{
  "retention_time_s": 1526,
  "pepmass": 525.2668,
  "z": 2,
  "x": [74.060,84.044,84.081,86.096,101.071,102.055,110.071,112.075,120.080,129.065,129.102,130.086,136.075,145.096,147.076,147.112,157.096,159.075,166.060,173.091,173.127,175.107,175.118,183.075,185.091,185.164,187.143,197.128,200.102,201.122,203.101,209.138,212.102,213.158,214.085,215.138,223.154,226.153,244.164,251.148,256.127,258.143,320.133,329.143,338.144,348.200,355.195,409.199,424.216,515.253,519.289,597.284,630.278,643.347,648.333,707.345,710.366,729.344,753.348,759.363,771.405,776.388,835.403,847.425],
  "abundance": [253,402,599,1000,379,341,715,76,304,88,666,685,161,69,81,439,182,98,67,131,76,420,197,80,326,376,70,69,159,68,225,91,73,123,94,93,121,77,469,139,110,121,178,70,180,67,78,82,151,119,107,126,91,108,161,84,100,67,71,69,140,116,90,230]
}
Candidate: TTAQEFQPK (0.99)
Modifications: none; Formula: C46H72N12O16; Precursor mass error: +0.1 ppm; Explained intensity: 52%; Bonds covered: 6 of 8; Species: Sparus aurata; Precursor neutral mass: 1048.519 Da; Order taken from the database: F6-Q7
Annotated peaks: y1-NH3 (130.09), y1-H2O (129.10), imm(K-NH3) (84.08), y2 (244.16), y1 (147.11), a2 (175.11), imm(E-H2O) (84.04), imm(Q) (101.07), imm(E) (102.06), b2-H2O (185.09), imm(F) (120.08), a1 (74.06), y7 (847.43), b2 (203.10), y5 (648.33), y7(2+) (424.22), y6 (776.39), b3-H2O (256.13), y4 (519.29), y3-NH3 (355.20), y2-H2O (226.15), internal-AQE (329.14), y6-NH3 (759.36)

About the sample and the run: Material from Sparus aurata was analysed. Sample conditions: material: skin mucus; treatment: hypoxia. The sample was digested using trypsin. The mass spectrometer used for acquisition was Q Exactive.